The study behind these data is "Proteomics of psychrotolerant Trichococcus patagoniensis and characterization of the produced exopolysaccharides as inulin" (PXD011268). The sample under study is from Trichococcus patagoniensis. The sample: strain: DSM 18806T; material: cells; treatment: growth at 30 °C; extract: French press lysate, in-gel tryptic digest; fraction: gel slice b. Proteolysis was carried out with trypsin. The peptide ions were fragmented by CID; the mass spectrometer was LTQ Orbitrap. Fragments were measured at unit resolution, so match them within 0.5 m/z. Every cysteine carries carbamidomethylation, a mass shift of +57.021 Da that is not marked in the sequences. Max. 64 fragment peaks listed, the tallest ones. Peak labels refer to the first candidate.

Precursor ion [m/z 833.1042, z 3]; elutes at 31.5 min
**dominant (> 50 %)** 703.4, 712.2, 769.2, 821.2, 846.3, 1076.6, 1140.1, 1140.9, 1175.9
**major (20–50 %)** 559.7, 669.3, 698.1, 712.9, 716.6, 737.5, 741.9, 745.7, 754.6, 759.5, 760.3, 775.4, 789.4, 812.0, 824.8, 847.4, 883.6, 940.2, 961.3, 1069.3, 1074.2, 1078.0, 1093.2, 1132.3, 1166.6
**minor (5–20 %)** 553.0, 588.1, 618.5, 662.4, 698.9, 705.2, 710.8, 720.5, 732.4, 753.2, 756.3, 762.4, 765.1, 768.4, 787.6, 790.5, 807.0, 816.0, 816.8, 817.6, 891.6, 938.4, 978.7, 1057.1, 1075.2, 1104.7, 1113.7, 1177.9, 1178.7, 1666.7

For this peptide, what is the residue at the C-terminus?
Lysine, i.e. K.

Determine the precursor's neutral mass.
Subtract 1.00728 from the m/z and multiply the result by 3: 2496.291 Da.

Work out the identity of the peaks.
ion	m/z
y8+	732.4
y9+	789.4
y10+	846.3
y11+	961.3
y12+	1074.2
y17++	816.0
y22++	1078.0
y24++	1177.9
b6+	553.0
b14++	712.2
b15++	769.2
b18++	883.6
b19++	940.2
b22++	1076.6
b24++	1140.9
b25++	1175.9
y17-H2O++	807.0
b14-H2O++	703.4
y9+ 13C	790.5
y10+ 13C	847.4
y12+ 13C	1075.2

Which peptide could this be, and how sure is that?
1. AAAEPISNIDKITVIDGGNGSQGAAK: firm, 99%

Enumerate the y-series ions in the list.
y8, y9, y10, y11, y12, y17, y22 and y24.

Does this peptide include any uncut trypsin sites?
Missed after K11; count 1.

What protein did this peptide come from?
Flotillin (C8U37_10422, A0A2T5INH4), residues 405 to 430.